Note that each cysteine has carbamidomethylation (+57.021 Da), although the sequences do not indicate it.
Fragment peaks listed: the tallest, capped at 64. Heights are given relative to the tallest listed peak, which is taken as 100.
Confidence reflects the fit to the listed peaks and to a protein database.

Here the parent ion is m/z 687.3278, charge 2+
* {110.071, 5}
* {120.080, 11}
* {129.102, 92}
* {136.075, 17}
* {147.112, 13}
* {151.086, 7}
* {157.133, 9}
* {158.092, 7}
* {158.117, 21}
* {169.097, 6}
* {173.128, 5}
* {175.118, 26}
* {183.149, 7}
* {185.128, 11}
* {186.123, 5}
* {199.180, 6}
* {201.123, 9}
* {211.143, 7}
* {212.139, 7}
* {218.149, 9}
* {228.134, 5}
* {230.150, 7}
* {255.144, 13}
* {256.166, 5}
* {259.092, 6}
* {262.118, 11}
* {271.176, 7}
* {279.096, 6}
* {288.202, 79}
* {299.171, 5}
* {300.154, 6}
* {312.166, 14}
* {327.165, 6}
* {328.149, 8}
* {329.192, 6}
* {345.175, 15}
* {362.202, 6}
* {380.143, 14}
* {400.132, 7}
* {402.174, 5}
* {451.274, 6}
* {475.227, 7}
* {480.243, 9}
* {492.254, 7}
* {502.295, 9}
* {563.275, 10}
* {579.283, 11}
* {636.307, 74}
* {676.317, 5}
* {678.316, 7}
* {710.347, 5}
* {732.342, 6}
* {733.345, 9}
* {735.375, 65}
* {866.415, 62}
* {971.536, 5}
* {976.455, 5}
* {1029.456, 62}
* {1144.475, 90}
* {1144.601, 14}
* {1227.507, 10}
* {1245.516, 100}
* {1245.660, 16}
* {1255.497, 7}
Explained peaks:
175.118 y1
329.192 y3
492.254 y4
579.283 y5
636.307 y6
735.375 y7
866.415 y8
230.150 b2
345.175 b3
158.092 y1-NH3
255.144 y2-NH3
312.166 y3-NH3
475.227 y4-NH3
212.139 b2-H2O
327.165 b3-H2O
328.149 b3-NH3
678.316 precursor-H2O²⁺
380.143 internal TDY
136.075 Imm-Y
Interpretation: KTDYMVGSYGPR (99%)
PTMs: none; Calculated mass: 1372.6445 Da; Precursor mass error: -2.5 ppm; Protein match: Rho GDP-dissociation inhibitor 1 (ARHGDIA, P52565); Species: Homo sapiens; Measured neutral mass: 1372.641 Da; Residues the ladder does not order: K1-T2, G10-P11

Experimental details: Material from Homo sapiens was analysed. Conditions of this sample: clinical group: histologically normal; time: adult; material: CD8+ T cells; extract: basic reversed-phase peptide fractionation; method: basic reversed-phase fractionation, LTQ Orbitrap Elite; fraction: 07. Peptides were fragmented with HCD.